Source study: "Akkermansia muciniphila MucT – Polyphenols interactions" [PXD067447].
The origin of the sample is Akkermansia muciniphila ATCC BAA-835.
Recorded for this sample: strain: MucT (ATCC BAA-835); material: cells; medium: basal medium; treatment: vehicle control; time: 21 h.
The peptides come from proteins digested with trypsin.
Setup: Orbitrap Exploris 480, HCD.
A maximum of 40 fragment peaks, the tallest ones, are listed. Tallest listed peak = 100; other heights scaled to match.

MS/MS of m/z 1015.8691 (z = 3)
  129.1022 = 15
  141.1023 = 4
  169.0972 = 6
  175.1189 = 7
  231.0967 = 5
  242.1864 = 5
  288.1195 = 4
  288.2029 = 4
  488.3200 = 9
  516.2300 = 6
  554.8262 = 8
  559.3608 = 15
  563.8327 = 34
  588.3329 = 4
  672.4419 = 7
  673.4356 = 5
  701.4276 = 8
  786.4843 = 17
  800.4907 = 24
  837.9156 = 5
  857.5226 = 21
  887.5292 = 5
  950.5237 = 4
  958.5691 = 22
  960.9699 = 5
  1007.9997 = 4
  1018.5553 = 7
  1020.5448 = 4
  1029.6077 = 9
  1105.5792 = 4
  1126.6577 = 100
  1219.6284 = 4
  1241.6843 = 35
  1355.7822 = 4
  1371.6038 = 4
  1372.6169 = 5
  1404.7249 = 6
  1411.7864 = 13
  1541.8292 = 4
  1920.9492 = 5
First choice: LKTTSGLVSMSNGQTEGLDPATANLATVIR
Certainty: confident
Monoisotopic mass: 3044.5812 Da | Precursor error: +1.4 ppm | Intensity explained: 85% | Cleavages seen: 21 of 29 | Protein's organism: Akkermansia muciniphila | Precursor neutral mass: 3044.585 Da
Ions assigned: y11+ at 1126.66, y12+ at 1241.68, y11++ at 563.83, b8+ at 800.49, y9+ at 958.57, y8+ at 857.52, y7+ at 786.48, y5+ at 559.36, y14+ at 1411.79, y10+ at 1029.61, y4+ at 488.32, b7+ at 701.43, y11-H2O++ at 554.83, b10+ at 1018.56, y6+ at 672.44, y1+ at 175.12, b14+ at 1404.72, internal PA at 169.10, b2+ at 242.19, b9+ at 887.53, internal TE at 231.10, y2+ at 288.20, b12+ at 1219.63, internal TEG at 288.12, b11+ at 1105.58, internal PA-CO at 141.10, b6+ at 588.33